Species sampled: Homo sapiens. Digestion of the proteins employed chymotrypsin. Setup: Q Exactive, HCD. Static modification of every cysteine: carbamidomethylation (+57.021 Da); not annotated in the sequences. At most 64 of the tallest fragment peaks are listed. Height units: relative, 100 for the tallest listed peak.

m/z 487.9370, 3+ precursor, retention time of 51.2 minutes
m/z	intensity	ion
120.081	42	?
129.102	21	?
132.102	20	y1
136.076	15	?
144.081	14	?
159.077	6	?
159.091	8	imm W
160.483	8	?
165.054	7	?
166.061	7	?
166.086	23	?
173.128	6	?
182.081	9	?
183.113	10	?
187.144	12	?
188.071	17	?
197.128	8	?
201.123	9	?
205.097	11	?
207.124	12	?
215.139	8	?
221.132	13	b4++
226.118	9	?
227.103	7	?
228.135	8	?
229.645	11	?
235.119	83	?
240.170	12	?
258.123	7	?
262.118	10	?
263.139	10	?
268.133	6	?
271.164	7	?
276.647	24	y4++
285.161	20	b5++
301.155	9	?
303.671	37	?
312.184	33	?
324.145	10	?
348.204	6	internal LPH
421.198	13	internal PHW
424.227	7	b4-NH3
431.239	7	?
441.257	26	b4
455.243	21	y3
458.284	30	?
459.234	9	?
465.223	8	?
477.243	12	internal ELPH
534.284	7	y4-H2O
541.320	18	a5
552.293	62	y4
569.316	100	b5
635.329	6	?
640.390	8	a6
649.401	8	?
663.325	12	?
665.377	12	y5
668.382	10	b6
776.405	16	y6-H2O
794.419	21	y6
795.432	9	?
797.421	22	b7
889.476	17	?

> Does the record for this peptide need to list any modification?
No, there is none to report.

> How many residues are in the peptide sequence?
It has 12 residues.

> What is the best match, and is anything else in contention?
GRLNQVELPHWL, probability 99%

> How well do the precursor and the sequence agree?
The theoretical m/z is 487.9369, which gives an error of +0.2 ppm.